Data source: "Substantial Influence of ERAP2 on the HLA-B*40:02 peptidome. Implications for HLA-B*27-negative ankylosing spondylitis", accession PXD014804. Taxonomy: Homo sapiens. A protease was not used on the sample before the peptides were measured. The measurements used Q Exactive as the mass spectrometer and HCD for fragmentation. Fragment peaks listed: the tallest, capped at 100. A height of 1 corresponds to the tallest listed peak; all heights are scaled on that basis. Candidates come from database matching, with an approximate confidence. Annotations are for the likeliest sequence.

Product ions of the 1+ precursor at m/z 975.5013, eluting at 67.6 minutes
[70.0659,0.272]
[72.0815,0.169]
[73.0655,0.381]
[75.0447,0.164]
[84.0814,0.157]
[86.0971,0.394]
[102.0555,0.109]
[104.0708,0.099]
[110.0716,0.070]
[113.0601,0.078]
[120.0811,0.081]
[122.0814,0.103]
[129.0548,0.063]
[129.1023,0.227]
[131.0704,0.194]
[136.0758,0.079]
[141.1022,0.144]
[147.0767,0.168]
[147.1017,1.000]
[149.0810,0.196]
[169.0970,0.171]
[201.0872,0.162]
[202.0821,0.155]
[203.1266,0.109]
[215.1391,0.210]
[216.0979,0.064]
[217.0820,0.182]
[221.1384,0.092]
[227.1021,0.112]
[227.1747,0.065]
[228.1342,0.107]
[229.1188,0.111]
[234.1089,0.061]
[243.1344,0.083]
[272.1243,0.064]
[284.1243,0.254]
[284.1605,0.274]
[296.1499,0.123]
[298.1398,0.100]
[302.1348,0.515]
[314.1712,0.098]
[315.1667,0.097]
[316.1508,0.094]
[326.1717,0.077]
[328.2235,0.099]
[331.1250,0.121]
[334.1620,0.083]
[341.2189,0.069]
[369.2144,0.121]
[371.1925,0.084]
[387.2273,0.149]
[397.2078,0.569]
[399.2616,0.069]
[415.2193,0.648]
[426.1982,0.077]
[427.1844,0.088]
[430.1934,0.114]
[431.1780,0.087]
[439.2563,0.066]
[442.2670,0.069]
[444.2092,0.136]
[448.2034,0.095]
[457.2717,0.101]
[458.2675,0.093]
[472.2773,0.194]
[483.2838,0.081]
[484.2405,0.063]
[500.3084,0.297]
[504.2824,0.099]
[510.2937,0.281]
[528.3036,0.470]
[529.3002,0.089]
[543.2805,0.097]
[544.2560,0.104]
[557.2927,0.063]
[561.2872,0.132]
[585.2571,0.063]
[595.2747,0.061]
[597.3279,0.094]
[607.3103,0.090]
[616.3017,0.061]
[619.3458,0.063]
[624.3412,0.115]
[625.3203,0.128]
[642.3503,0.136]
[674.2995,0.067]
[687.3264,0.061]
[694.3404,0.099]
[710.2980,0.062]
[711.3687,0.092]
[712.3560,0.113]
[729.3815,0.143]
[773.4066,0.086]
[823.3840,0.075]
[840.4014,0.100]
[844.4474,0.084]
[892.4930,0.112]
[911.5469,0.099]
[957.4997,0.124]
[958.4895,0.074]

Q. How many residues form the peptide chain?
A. 9 residues long.

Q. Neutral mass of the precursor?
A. 974.494 Da, which is the difference m/z − 1.00728 multiplied by 1.

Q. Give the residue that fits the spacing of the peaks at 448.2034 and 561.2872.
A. It works out to 113.0838, which fits leucine or isoleucine (L/I) (residue mass 113.0841).

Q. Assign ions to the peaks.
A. y3 (334.1620); y4 (448.2034); y5 (561.2872); b2 (201.0872); b3 (302.1348); b4 (415.2193); b5 (528.3036); b6 (642.3503); b7 (729.3815); y2-H2O (229.1188); y3-H2O (316.1508); y4-H2O (430.1934); y4-NH3 (431.1780); y5-H2O (543.2805); y5-NH3 (544.2560); b4-H2O (397.2078); b5-H2O (510.2937); b6-H2O (624.3412); b6-NH3 (625.3203); b7-H2O (711.3687); b7-NH3 (712.3560); b8-H2O (840.4014); a4 (387.2273); a5 (500.3084); precursor-H2O (957.4997); internal LNS (315.1667); internal TLL (328.2235); internal NSE (331.1250); internal LLN (341.2189); internal TLLN (442.2670); internal LNSE (444.2092); immonium V (72.0815); immonium L/I (86.0971); immonium E (102.0555)

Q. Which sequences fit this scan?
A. AETLLNSEV, almost certain, 99%

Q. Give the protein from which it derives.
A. DNA-directed RNA polymerase II subunit RPB4 (POLR2D, O15514), residues 29 to 37.

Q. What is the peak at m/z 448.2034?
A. The peak at m/z 448.2034 comes from y4, that is, the last 4 residues (NSEV), charge 1+.